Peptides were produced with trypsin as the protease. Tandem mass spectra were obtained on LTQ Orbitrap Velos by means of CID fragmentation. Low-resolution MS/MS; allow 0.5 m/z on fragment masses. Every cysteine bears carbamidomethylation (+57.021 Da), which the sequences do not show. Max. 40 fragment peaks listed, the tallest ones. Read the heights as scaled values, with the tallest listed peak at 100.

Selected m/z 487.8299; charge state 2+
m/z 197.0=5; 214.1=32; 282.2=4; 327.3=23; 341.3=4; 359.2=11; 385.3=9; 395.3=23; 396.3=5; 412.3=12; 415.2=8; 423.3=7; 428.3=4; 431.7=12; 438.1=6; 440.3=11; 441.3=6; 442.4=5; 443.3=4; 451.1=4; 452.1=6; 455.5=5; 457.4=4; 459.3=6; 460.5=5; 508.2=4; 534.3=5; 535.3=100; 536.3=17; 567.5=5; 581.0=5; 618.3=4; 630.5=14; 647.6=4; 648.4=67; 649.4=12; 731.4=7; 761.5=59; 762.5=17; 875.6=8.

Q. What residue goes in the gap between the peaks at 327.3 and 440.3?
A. With a residue mass of 113.1, leucine or isoleucine (L/I) matches the gap of 113.0.

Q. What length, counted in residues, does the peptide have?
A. It has 9 residues.

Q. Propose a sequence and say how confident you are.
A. VNIIPVIAK(+8)
Assignment confidence: secure

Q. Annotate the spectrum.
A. y5+ 535.3; y6+ 648.4; y7+ 761.5; y8+ 875.6; b2+ 214.1; b3+ 327.3; b4+ 440.3; b2-NH3+ 197.0; b4-NH3+ 423.3; b6-H2O+ 618.3; a4+ 412.3; y5+ isotope 536.3; y6+ isotope 649.4; y7+ isotope 762.5

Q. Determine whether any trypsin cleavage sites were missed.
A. None.

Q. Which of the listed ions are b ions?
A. b2, b3 and b4.

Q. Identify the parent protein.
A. Neuronal-specific septin-3 (SEPTIN3, Q9UH03), residues 200 to 208 (shared; other genes: 1).